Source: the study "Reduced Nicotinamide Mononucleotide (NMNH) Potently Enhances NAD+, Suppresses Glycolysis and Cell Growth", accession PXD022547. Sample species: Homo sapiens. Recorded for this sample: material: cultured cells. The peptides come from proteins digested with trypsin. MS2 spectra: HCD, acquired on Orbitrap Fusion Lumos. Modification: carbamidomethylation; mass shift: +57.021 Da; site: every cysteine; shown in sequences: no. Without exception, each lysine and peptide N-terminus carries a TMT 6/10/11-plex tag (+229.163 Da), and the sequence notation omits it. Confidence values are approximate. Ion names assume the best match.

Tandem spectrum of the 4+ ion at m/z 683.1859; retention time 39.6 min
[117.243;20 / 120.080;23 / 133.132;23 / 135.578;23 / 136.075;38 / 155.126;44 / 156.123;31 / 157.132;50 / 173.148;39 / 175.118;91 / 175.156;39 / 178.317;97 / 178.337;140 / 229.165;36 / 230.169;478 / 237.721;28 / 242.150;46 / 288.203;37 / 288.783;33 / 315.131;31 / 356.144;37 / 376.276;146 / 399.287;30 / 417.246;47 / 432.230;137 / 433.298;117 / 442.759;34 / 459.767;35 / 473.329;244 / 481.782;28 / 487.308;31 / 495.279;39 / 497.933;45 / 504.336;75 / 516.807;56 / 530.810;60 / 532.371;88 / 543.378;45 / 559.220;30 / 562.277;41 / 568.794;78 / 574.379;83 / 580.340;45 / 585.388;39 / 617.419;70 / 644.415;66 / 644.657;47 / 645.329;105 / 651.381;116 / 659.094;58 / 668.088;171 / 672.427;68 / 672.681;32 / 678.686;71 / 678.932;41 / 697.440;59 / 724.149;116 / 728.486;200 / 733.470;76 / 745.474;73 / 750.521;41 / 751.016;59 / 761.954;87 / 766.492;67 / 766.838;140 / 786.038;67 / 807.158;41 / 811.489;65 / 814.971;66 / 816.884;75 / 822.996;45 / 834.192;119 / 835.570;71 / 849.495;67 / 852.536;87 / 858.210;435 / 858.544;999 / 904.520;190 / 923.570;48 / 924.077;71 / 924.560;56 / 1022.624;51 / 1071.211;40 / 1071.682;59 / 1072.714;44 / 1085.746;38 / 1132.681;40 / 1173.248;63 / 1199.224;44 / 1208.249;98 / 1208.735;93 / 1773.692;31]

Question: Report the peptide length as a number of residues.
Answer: It contains 16 residues.

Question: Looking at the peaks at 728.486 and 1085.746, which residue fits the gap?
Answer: The gap amounts to 357.260; the matching residue is lysine (K) with a TMT 6/10/11-plex tag at residue mass 357.258.

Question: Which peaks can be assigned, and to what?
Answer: 376.276: y1, 433.298: y2, 532.371: y3, 728.486: y5, 1085.746: y6, 543.378: y6^2+, 750.521: y8^2+, 786.038: y9^2+, 835.570: y10^2+, 766.838: y14^3+, 432.230: b2, 459.767: b4^2+, 495.279: b5^2+, 530.810: b6^2+, 580.340: b7^2+, 822.996: b10^2+, 668.088: b11^3+, 733.470: b13^3+, 766.492: b14^3+, 678.686: prec-H2O^4+, 678.932: prec-NH3^4+, 242.150: internal-AAV, 230.169: cleaved tag, 751.016: y8^2+ iso1

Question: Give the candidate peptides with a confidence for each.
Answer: SDEKAAVAGKKPVVGK
Confidence: near certain

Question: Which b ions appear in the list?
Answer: b2, b4, b5, b6, b7, b10, b11, b13 and b14.

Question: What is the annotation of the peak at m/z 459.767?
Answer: The ion at m/z 459.767 is b4^2+, corresponding to the first 4 residues (SDEK), charge 2+.

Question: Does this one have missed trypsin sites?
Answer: The chain stayed uncut after K4 and K10, which makes 2.